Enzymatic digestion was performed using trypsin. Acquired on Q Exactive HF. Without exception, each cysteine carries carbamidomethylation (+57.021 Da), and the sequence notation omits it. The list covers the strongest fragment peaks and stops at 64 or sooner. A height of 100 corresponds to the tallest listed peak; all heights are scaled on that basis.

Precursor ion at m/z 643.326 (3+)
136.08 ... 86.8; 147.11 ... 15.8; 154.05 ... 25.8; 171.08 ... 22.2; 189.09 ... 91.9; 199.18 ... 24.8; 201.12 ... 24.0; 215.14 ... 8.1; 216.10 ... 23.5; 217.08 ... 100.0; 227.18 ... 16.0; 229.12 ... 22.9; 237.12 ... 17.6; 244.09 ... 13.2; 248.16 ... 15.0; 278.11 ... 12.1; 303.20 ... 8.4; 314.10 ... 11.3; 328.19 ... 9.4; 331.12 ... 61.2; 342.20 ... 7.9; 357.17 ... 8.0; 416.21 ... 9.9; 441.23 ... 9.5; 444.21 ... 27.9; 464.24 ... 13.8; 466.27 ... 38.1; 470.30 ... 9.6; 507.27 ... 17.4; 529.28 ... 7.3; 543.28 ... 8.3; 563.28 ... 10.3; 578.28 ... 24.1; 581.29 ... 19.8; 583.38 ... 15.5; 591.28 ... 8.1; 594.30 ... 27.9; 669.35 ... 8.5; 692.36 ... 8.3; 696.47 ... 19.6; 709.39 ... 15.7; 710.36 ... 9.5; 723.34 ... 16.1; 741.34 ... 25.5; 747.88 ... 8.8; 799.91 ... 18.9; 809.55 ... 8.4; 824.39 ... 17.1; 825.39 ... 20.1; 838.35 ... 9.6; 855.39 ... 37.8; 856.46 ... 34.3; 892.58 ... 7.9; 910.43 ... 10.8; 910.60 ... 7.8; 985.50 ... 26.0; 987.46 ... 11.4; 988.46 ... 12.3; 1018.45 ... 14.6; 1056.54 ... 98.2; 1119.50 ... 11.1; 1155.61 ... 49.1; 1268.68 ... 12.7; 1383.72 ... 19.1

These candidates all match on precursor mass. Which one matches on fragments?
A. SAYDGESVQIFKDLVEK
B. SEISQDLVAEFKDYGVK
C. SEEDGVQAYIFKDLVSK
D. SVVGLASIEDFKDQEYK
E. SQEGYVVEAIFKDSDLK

Best fit: B
Compare the matched b and y ions: 1 for A, 14 for B, 3 for C, 1 for D and 2 for E.

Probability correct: 0.99
Matched peaks:
b2 217.08
y9 1056.54
a2 189.09
imm(Y) 136.08
int(SQD) 331.12
y10 1155.61
y4 466.27
y7 856.46
int(ISQD) 444.21
y8 985.50
int(IS) 201.12
int(SQ) 216.10
int(DL) 229.12
y5 581.29
y12 1383.72
y14^2 799.91
b13-17^2 723.34
y1 147.11
y6 709.39
int(QD) 244.09
y11 1268.68
y5-18 563.28
int(DLV) 328.19
y13-17^2 747.88
y3 303.20
y12^2 692.36